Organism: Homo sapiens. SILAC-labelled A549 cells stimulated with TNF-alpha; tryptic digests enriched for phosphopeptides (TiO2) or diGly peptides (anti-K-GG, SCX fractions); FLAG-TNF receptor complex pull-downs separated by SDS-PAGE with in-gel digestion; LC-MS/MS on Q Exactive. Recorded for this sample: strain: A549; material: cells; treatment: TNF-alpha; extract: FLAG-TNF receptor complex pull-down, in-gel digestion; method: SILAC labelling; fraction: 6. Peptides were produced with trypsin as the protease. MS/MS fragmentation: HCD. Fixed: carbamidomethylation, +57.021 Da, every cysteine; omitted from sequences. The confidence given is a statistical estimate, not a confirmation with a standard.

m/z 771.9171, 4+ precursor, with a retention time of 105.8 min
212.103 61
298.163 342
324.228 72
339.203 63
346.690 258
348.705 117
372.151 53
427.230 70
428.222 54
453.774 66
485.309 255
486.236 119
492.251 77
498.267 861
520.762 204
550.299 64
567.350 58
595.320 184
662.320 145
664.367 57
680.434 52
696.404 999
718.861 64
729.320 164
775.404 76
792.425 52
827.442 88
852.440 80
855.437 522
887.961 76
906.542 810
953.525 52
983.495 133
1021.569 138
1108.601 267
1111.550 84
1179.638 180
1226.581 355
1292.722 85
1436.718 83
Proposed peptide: (+42.01)-REVAPPYQGADPILATALASDPIPNPLQK
Confidence in the match: 0.99
Modified residues: acetylation on the N-terminus | Chemical formula: C139H222N36O43 | Calculated monoisotopic mass: 3083.6292 Da | Precursor mass error: +3.3 ppm | Matched intensity: 95% | Bonds covered: 19 of 28 | Protein match: Tumor necrosis factor receptor superfamily member 1A (TNFRSF1A, P19438) | Residues: 312-340 | Organism: Homo sapiens | Observed mass: 3083.639 Da
Ions assigned:
* 696.404 = y(6)
* 498.267 = b(4)
* 906.542 = y(8)
* 855.437 = b(7)
* 1226.581 = b(11)
* 298.163 = b(5)++
* 1108.601 = y(10)
* 346.690 = b(6)++
* 485.309 = y(4)
* 520.762 = b(9)++
* 595.320 = b(5)
* 1179.638 = y(11)
* 662.320 = b(12)++
* 1021.569 = y(9)
* 983.495 = b(8)
* 486.236 = PPYQ internal
* 348.705 = y(6)++
* 827.442 = a(7)
* 1292.722 = y(12)
* 1111.550 = b(10)
* 1436.718 = b(13)
* 852.440 = b(16)-H2O++
* 492.251 = b(8)++
* 775.404 = b(14)++
* 887.961 = b(17)-H2O++
* 324.228 = PIL internal
* 427.230 = b(3)
* 453.774 = y(8)++
* 718.861 = b(13)++
* 550.299 = PNPLQ internal
* 339.203 = PLQ internal
* 212.103 = PN internal
* 567.350 = PILATA internal
* 428.222 = b(7)++
* 372.151 = QGAD internal